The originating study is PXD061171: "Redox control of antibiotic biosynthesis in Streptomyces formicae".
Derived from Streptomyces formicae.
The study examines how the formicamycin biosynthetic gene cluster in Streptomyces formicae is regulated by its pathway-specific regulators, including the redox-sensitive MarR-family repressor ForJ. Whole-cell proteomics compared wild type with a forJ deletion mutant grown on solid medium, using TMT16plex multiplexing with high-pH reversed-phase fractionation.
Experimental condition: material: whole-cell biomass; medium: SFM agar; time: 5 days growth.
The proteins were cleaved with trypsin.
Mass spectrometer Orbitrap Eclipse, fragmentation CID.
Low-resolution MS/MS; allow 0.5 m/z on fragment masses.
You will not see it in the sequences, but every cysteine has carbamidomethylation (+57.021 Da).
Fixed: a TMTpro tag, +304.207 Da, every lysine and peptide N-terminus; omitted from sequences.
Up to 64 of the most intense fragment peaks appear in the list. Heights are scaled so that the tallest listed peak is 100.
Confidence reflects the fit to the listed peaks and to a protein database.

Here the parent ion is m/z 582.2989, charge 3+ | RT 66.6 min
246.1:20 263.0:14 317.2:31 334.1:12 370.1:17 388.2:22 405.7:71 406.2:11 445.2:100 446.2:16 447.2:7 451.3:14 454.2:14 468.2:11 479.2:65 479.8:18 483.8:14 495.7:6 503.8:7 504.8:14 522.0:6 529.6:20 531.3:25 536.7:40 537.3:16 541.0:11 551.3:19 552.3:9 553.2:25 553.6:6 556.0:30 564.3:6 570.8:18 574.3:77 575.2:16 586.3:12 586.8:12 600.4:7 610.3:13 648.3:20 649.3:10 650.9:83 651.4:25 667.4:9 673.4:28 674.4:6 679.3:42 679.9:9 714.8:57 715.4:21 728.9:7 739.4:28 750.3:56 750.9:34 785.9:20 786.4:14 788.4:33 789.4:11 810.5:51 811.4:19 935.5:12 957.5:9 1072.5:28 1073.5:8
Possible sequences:
- AAYEAFDVEGAAAR: 99%
Mods: only the fixed ones; Chemical formula: C71[13C]7H118N18[15N]2O25; Bonds covered: 11 of 13; Protein: Xylose isomerase (xylA, A0A291Q1V4); Residues: 355-368; Organism: Streptomyces formicae; Residues whose order the peaks leave open: A1-Y3
Ions assigned: 246.1: y2 | 317.2: y3 | 388.2: y4 | 445.2: y5 | 574.3: y6 | 673.4: y7 | 788.4: y8 | 935.5: y9 | 468.2: y9^2 | 503.8: y10^2 | 610.3: b3 | 739.4: b4 | 810.5: b5 | 957.5: b6 | 1072.5: b7 | 536.7: b7^2 | 586.3: b8^2 | 650.9: b9^2 | 679.3: b10^2 | 714.8: b11^2 | 750.3: b12^2 | 785.9: b13^2 | 446.2: y5 iso1 | 575.2: y6 iso1 | 674.4: y7 iso1 | 789.4: y8 iso1 | 811.4: b5 iso1 | 1073.5: b7 iso1